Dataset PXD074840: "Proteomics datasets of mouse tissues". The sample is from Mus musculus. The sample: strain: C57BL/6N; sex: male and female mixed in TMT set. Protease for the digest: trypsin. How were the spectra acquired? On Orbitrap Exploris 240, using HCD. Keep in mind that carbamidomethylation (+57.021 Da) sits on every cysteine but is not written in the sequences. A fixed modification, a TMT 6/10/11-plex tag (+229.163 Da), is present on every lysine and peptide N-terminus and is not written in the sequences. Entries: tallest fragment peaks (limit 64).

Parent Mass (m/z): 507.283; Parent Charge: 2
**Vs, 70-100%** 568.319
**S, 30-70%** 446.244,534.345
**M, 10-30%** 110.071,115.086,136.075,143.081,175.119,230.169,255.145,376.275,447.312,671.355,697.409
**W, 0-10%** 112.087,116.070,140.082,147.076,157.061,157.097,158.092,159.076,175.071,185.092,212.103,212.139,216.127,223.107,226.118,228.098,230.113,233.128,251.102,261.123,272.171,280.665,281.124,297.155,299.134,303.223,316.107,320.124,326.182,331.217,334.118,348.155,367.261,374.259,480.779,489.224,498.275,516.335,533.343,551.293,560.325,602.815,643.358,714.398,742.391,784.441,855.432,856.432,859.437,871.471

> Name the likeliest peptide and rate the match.
1. TDPQAPR (99%)

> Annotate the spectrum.
y1+ (175.119), y2+ (272.171), y5+ (568.319), b1+ (331.217), b2+ (446.244), b4+ (671.355), b5+ (742.391), y1-NH3+ (158.092), y2-NH3+ (255.145), y3-NH3+ (326.182), y5-NH3+ (551.293), a1+ (303.223), a4+ (643.358), a5+ (714.398), precursor-H2O++ (498.275), int(PQA) (297.155), immonium R-NH3 (112.087), whole tag (230.169)